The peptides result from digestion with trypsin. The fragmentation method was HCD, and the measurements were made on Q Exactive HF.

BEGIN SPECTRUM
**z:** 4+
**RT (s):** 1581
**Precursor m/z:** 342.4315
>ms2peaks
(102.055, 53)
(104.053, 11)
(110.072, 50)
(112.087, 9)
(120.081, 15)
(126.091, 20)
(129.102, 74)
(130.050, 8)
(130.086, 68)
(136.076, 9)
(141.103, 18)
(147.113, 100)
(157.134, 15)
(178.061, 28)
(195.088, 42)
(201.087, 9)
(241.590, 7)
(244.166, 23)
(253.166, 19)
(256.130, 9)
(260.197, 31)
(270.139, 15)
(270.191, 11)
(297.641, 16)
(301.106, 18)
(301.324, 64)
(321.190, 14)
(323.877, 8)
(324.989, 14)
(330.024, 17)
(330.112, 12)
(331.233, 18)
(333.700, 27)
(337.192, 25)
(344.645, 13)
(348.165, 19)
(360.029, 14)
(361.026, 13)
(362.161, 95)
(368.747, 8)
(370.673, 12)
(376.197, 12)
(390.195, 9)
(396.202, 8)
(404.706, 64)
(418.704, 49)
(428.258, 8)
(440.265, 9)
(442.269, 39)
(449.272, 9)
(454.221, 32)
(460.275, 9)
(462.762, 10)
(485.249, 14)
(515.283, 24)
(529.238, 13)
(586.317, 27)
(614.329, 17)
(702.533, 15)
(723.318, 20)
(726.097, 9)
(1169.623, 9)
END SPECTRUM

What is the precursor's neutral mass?
1365.697 Da, which is the difference m/z − 1.00728 multiplied by 4.

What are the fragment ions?
147.113 y(1) | 260.197 y(2) | 331.233 y(3) | 460.275 y(4) | 195.088 b(2) | 297.641 b(5)^2 | 723.318 b(6) | 362.161 b(6)^2 | 418.704 b(7)^2 | 454.221 b(8)^2 | 129.102 y(1)-H2O | 130.086 y(1)-NH3 | 442.269 y(4)-H2O | 529.238 int NERE | 102.055 E immonium | 110.072 H immonium | 112.087 R-NH3 immonium

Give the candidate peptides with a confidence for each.
GHNEREIAEAIK (confident)

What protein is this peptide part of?
45 kDa calcium-binding protein (Sdf4, Q61112), residues 170 to 181.

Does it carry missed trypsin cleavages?
The peptide has 1, after R5.